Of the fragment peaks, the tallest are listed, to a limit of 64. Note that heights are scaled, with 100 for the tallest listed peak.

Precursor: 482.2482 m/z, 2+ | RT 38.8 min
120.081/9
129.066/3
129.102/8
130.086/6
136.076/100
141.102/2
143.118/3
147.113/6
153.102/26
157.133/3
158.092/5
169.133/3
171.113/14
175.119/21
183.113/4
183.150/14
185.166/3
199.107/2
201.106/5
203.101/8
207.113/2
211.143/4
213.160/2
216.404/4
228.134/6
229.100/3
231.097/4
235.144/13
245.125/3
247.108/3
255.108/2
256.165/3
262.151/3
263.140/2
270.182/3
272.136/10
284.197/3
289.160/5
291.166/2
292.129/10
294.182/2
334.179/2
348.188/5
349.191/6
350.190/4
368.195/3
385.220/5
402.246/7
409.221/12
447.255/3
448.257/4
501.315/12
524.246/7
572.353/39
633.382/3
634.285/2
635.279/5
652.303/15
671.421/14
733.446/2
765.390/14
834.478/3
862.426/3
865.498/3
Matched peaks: immonium F 120.081, y_1-NH3 158.092, a_2 171.113, y_1 175.119, b_2 199.107, y_2-NH3 245.125, y_2 262.151, a_3 284.197, b_3-H2O 294.182, y_3 409.221, y_4 524.246, y_5-H2O 634.285, y_5-NH3 635.279, y_5 652.303, y_6 765.390
Proposed peptides:
* TPLQDFSR, 0.99
Mods: none; Calculated mass: 962.4821 Da; Precursor error: -0.3 ppm; Share of listed intensity explained: 23%; Bonds covered: 6 of 7; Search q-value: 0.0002; Organism: Proteus mirabilis; Measured neutral mass: 962.482 Da; Order taken from the database: T1-P2

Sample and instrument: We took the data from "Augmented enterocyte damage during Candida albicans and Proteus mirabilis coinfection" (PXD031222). Species listed for the study: Candida albicans and Proteus mirabilis HI4320. Conditions of this sample: strain: HI4320; medium: KBM cell culture medium; treatment: none (unconditioned medium); time: 5 h. The digesting enzyme was trypsin. Acquisition was done on Q Exactive HF.